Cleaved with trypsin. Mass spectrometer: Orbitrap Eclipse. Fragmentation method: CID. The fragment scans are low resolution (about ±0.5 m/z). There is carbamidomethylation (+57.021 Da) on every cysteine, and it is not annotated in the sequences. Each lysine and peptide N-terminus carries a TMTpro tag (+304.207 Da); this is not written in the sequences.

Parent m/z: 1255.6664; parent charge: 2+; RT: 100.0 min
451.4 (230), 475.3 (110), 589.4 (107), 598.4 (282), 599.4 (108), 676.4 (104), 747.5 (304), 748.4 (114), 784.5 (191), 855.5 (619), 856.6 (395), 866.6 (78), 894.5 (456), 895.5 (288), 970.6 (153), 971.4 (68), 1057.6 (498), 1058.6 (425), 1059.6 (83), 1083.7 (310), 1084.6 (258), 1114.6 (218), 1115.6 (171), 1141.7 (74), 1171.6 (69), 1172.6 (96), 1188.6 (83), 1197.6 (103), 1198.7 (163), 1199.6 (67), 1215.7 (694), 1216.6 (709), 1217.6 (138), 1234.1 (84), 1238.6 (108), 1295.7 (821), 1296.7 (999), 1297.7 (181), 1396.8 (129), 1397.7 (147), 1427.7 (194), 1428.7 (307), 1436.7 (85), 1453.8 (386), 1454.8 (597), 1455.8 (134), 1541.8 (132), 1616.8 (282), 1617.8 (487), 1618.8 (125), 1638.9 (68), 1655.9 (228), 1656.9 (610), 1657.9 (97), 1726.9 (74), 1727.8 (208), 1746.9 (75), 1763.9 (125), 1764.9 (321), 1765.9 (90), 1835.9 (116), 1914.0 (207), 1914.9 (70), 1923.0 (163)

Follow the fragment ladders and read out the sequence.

The precursor ion (m/z 1255.6664, charge 2+) has a neutral mass of 2509.318 Da.

y series, read from the C-terminus, starting from water plus a proton (19.018):
y1 451.4: +432.4 = K(+304.21)
y2 598.4: +147.0 = F
y3 784.5: +186.1 = W
y4 855.5: +71.0 = A
y5 970.6: +115.1 = D
y6 1083.7: +113.1 = L/I
y7 1198.7: +115.0 = D
y8 1295.7: +97.0 = P
y9 1396.8: +101.1 = T
y10 1453.8: +57.0 = G
y11 1616.8: +163.0 = Y
y12 1763.9: +147.1 = F
Taking the last y ion from MH+ leaves 746.4 = a gap, not read here

Beginning at a proton (1.007), read the b ions from the N-terminus:
b2 475.3: +474.3 = a gap consistent with A + V, or G + L/I, after taking off the terminal +304.21
b3 589.4: +114.1 = N
b4 676.4: +87.0 = S
b5 747.5: +71.1 = A
b6 894.5: +147.0 = F
b7 1057.6: +163.1 = Y
b8 1114.6: +57.0 = G
b9 1215.7: +101.1 = T
b11 1427.7: +212.0 = a gap consistent with D + P, or L/I + V
b13 1655.9: +228.2 = a gap consistent with D + L/I, or E + V, or M + P, or N + N
b14 1726.9: +71.0 = A
(MH+ - H2O) less the final b ion: 765.4 = a gap, not read here

The steps fix [474.3]NSAFYGTPDLDAWFK, where a mass stands for residues that they leave open. Each L may be isoleucine.

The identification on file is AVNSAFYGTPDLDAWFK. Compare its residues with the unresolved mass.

The gap of 474.3 is [TMTpro]-AV, calculated 474.313.
The whole peptide comes to 2509.314 Da, against 2509.318 measured.

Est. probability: 99%
What each peak is:
mz,ion
451.4,y1
598.4,y2
784.5,y3
855.5,y4
970.6,y5
1083.7,y6
1198.7,y7
1295.7,y8
1396.8,y9
1453.8,y10
1616.8,y11
1763.9,y12
475.3,b2
589.4,b3
676.4,b4
747.5,b5
894.5,b6
1057.6,b7
1114.6,b8
1215.7,b9
1427.7,b11
1655.9,b13
1726.9,b14
1436.7,y10-NH3
1746.9,y12-NH3
1197.6,b9-H2O
1638.9,b13-NH3
866.6,a6
599.4,y2 M+1
748.4,b5 M+1
856.6,y4 M+1
895.5,b6 M+1
971.4,y5 M+1
1058.6,b7 M+1
1084.6,y6 M+1
1115.6,b8 M+1
1199.6,y7 M+1